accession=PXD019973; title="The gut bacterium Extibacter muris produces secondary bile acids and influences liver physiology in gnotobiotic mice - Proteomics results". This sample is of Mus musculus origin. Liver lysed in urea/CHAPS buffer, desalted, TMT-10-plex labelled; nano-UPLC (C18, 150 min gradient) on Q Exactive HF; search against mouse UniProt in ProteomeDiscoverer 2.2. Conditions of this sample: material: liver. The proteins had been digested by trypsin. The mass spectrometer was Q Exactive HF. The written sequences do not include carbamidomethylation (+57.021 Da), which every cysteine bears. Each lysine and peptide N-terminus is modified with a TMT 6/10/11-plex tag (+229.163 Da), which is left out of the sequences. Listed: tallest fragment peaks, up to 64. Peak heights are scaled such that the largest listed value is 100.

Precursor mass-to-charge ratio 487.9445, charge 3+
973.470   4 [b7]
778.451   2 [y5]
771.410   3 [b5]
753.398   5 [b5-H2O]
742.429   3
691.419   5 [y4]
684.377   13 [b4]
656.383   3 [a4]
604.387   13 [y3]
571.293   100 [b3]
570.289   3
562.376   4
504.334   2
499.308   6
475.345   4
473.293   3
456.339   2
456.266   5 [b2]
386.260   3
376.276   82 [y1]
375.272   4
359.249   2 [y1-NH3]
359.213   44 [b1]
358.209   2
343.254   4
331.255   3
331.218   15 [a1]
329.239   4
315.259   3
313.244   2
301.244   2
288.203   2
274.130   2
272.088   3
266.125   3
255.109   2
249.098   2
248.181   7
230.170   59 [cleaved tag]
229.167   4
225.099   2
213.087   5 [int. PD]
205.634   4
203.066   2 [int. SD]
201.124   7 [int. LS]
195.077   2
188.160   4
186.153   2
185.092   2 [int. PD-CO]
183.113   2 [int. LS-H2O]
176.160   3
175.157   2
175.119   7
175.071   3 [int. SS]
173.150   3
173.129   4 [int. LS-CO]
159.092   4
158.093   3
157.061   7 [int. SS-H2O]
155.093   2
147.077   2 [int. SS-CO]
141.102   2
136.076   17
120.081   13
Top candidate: EPDLSSDIK (very strong)
Theoretical neutral mass: 1460.8128 Da | Intensity explained: 73% | Bond coverage: 8 of 8 | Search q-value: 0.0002 | Observed mass: 1460.812 Da